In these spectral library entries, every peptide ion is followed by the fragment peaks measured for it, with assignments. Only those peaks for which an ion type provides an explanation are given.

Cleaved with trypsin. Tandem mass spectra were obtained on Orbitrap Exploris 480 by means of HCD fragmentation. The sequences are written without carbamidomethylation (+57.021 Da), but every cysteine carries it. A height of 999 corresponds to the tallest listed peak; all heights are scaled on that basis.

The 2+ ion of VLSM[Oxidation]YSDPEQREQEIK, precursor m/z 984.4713
129.102[48] y1-H2O
147.113[73] y1
185.165[71] a2
213.160[62] b2
235.074[44] int. SM[Oxidation]
260.197[97] y2
300.192[35] b3
447.225[36] b4
578.801[68] y9^2+
748.353[46] b7-CH4SO
794.342[37] b7-H2O
812.348[149] b7
846.396[132] y14-CH4SO^2+
854.876[77] b14^2+
878.398[142] y14^2+
902.941[39] y15-CH4SO^2+
930.496[53] y7
934.942[33] y15^2+
952.474[999] precursor-CH4SO^2+
975.468[115] precursor-H2O^2+
1156.596[541] y9
1271.626[58] y10
1358.656[97] y11
1521.726[60] y12
Match probability: 99%

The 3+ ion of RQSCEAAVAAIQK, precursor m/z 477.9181
102.055[303] immonium E
129.102[449] y1-H2O
130.086[86] y1-NH3
143.118[136] int. AV-CO
147.113[158] y1
171.113[146] int. AV
242.150[186] int. IQ
257.161[120] y2-H2O
258.144[195] y2-NH3
275.171[205] y2
285.167[76] b2
313.189[110] int. AIQ
315.202[73] y6^2+
331.140[224] b5^2+
366.658[206] b6^2+
372.200[153] b3
384.224[73] int. AAIQ
388.255[196] y3
402.178[107] b7^2+
459.293[348] y4
530.330[999] y5
532.231[327] b4
629.400[570] y6
633.280[108] a5
661.272[884] b5
700.435[519] y7
732.310[656] b6
771.475[161] y8
775.353[149] a7
803.346[857] b7
Match probability: 99%